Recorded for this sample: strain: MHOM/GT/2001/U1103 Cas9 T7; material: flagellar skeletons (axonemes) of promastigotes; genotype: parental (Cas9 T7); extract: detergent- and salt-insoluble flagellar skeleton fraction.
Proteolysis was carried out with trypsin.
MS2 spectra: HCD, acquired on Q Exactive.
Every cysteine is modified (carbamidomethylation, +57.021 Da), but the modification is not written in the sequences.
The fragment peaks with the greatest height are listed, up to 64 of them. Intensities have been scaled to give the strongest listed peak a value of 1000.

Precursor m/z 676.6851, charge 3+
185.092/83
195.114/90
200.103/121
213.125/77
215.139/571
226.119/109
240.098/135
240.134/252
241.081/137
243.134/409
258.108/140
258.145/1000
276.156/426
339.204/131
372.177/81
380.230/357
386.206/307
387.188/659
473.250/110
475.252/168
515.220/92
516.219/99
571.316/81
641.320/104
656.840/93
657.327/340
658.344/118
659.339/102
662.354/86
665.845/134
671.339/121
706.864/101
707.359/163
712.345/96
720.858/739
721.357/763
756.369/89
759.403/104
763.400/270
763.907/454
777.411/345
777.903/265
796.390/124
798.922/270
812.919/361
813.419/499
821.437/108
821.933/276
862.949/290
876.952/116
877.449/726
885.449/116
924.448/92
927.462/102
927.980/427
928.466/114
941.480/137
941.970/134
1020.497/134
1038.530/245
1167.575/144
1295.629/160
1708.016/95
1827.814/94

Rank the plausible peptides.
LEEERLREEQQIAQEK
Estimated confidence: 0.99

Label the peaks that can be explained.
int(AQ) = 200.103; a2 = 215.139; int(EQ-H2O) = 240.098; b2 = 243.134; int(EQ) = 258.108; y2-H2O = 258.145; y2 = 276.156; b3 = 372.177; y3-H2O = 386.206; y3-NH3 = 387.188; y4 = 475.252; y5-NH3 = 571.316; b5 = 657.327; b11-NH3^2 = 712.345; b11^2 = 720.858; b11^2+i = 721.357; b12^2 = 777.411; b13^2 = 812.919; b13^2+i = 813.419; b14^2 = 876.952; b15^2 = 941.480; b8-NH3 = 1038.530; b9-NH3 = 1167.575; b10-NH3 = 1295.629

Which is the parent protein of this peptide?
Uncharacterized protein (LMXM_24_2330, E9AX79), residues 203 to 218.

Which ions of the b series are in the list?
b2, b3, b5, b11, b12, b13, b14 and b15.